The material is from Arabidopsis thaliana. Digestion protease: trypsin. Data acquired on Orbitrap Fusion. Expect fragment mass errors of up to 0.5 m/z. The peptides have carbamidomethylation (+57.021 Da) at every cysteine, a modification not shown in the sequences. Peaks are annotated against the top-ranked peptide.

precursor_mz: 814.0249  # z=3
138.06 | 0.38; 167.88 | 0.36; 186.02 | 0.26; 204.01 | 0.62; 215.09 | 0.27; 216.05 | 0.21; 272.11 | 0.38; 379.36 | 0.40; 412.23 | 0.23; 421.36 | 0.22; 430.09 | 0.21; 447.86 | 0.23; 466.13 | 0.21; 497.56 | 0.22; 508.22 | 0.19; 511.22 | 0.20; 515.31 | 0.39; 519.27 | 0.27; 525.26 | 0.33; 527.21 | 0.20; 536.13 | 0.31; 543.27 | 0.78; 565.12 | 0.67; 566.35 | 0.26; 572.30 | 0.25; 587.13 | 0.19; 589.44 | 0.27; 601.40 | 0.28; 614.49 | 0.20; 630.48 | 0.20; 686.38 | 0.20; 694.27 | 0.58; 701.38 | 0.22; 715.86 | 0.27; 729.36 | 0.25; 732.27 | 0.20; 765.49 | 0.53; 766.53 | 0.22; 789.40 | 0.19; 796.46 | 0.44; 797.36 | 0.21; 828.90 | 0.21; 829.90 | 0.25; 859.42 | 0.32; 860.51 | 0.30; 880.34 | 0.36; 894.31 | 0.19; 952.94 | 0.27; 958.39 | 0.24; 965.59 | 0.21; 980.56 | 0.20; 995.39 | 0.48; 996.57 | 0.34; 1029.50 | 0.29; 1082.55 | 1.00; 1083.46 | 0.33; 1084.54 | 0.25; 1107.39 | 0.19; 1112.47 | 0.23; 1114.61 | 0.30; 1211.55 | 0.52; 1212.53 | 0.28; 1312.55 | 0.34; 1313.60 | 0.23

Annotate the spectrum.
y3 +GFR	379.36
y4 +E	508.22
y6 +EG	694.27
y7 +A	765.49
y8 +D	880.34
y9 +D	995.39
y10 +S	1082.55
y11 +E	1211.55
y12 +T	1312.55
b5	519.27
b8 +PNE	859.42
b9 +V	958.39
b10 +A	1029.50
y5 or b11²⁺	565.12
y7+i	766.53
y9+i	996.57
y10+i	1083.46
y11+i	1212.53
y12+i	1313.60

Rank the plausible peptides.
ISGNM[Oxidation]PNEVAVTESDDAEGEGFR (secure, 99%)

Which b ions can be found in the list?
b5, b8, b9 and b10.

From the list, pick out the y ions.
y3, y4, y6, y7, y8, y9, y10, y11 and y12.